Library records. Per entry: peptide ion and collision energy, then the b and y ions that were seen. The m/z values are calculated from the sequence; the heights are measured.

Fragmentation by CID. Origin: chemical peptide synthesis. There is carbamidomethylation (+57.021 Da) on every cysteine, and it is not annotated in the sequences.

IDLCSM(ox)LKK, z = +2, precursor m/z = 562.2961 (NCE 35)
229.118 5 b(2)
275.208 2 y(2)
342.202 3 b(3)
388.292 2 y(3)
391.699 2 y(6)^2
448.241 100 y(7)^2
502.233 2 b(4)
505.754 29 y(8)^2
535.327 2 y(4)
622.359 13 y(5)
736.300 2 b(6)
782.390 17 y(6)
849.384 4 b(7)
895.474 13 y(7)
977.479 5 b(8)
1010.501 3 y(8)

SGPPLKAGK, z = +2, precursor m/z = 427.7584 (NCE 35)
145.061 1 b(2)
147.113 2 y(1)
204.134 2 y(2)
242.114 2 b(3)
275.171 3 y(3)
307.205 2 y(6)^2
339.166 1 b(4)
355.732 100 y(7)^2
384.242 13 y(8)^2
403.266 2 y(4)
452.250 2 b(5)
516.350 3 y(5)
613.403 25 y(6)
651.382 2 b(7)
708.404 4 b(8)
710.456 5 y(7)

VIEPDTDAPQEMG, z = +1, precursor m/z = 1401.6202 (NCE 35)
561.234 33 y(5)
632.271 14 y(6)
747.298 3 y(7)
770.357 1 b(7)
841.394 47 b(8)
848.345 3 y(8)
1060.425 100 y(10)
1066.505 9 b(10)
1189.468 35 y(11)
1195.548 37 b(11)
1326.588 76 b(12)

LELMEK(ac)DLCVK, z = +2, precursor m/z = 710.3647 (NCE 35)
243.134 25 b(2)
246.181 5 y(2)
356.218 27 b(3)
406.212 33 y(3)
467.239 6 y(7)^2
487.258 8 b(4)
519.296 21 y(4)
532.759 11 y(8)^2
589.301 100 y(9)^2
616.301 12 b(5)
634.323 46 y(5)
637.312 2 b(10)^2
653.823 6 y(10)^2
786.407 19 b(6)
804.428 55 y(6)
901.434 17 b(7)
933.471 89 y(7)
1014.518 26 b(8)
1064.511 68 y(8)
1174.548 13 b(9)
1177.596 48 y(9)
1273.617 30 b(10)
1306.638 1 y(10)

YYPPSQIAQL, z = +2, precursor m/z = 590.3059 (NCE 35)
260.160 8 y(2)
327.134 10 b(2)
331.198 10 y(3)
424.187 3 b(3)
444.282 24 y(4)
521.239 4 b(4)
572.340 100 y(5)
608.271 13 b(5)
659.372 3 y(6)
736.330 19 b(6)
756.425 6 y(7)
849.414 23 b(7)
853.478 15 y(8)
920.451 16 b(8)
1048.510 28 b(9)

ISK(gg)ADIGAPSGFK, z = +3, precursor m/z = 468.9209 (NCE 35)
201.123 5 b(2)
268.147 58 y(5)^2
303.666 6 y(6)^2
315.166 3 b(5)^2
332.177 9 y(7)^2
351.203 2 y(3)
371.708 28 b(6)^2
388.719 16 y(8)^2
400.219 10 b(7)^2
435.738 40 b(8)^2
438.235 6 y(4)
443.261 2 b(3)
514.298 4 b(4)
535.287 100 y(5)
602.820 15 y(11)^2
606.325 13 y(6)
629.325 21 b(5)
646.336 33 y(12)^2
663.346 58 y(7)
742.409 15 b(6)
776.430 2 y(8)
799.431 5 b(7)
870.468 10 b(8)

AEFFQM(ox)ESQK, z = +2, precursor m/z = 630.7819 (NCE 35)
201.087 5 b(2)
275.171 2 y(2)
348.155 12 b(3)
362.203 9 y(3)
383.674 2 y(6)^2
457.208 3 y(7)^2
491.246 10 y(4)
495.224 6 b(4)
530.742 100 y(8)^2
595.263 4 y(9)^2
623.282 4 b(5)
638.281 11 y(5)
766.340 24 y(6)
770.318 5 b(6)
899.360 7 b(7)
913.408 22 y(7)
986.392 2 b(8)
1060.477 16 y(8)
1114.451 5 b(9)

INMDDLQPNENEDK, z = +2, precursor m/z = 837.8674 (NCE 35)
262.140 1 y(2)
359.175 2 b(3)
474.202 4 b(4)
487.215 1 y(8)^2
505.225 11 y(4)
589.229 12 b(5)
634.268 5 y(5)
702.313 20 b(6)
724.304 9 y(12)^2
748.311 3 y(6)
781.325 4 y(13)^2
830.371 21 b(7)
845.364 100 y(7)
973.422 23 y(8)
1041.467 2 b(9)
1086.506 10 y(9)
1170.510 6 b(10)
1201.533 10 y(10)
1284.552 2 b(11)
1316.560 8 y(11)
1413.595 3 b(12)
1447.601 7 y(12)
1528.622 3 b(13)

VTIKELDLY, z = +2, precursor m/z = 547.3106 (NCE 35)
182.081 31 y(1)
201.123 12 b(2)
295.165 12 y(2)
400.232 2 b(7)^2
410.192 11 y(3)
442.302 8 b(4)
447.253 7 y(7)^2
456.774 18 b(8)^2
497.776 2 y(8)^2
523.276 2 y(4)
571.345 2 b(5)
652.319 3 y(5)
684.429 28 b(6)
780.414 11 y(6)
799.456 31 b(7)
893.498 31 y(7)
912.540 100 b(8)
994.546 3 y(8)

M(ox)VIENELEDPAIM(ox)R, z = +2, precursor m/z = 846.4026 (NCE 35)
247.111 2 b(2)
322.154 9 y(2)
360.195 13 b(3)
435.238 7 y(3)
489.238 7 b(4)
506.276 2 y(4)
602.287 3 y(10)^2
603.281 100 b(5)
718.355 57 y(6)
723.351 8 y(12)^2
732.323 19 b(6)
960.482 36 y(8)
974.450 22 b(8)
1089.477 58 b(9)
1186.530 2 b(10)
1203.567 24 y(10)
1257.567 5 b(11)
1332.610 24 y(11)
1370.651 11 b(12)
1445.694 12 y(12)
1517.686 3 b(13)

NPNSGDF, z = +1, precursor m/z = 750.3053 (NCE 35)
212.103 2 b(2)
281.113 2 y(2)
326.146 6 b(3)
338.135 3 y(3)
413.178 16 b(4)
425.167 13 y(4)
470.199 8 b(5)
539.210 42 y(5)
585.226 100 b(6)
636.262 100 y(6)

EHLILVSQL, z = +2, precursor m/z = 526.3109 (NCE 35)
260.160 3 y(2)
347.193 68 y(3)
353.218 4 b(6)^2
380.193 1 b(3)
396.734 3 b(7)^2
446.261 26 y(4)
460.764 67 b(8)^2
461.790 8 y(8)^2
493.277 6 b(4)
559.345 7 y(5)
606.361 13 b(5)
705.429 100 b(6)
792.461 6 b(7)
920.520 10 b(8)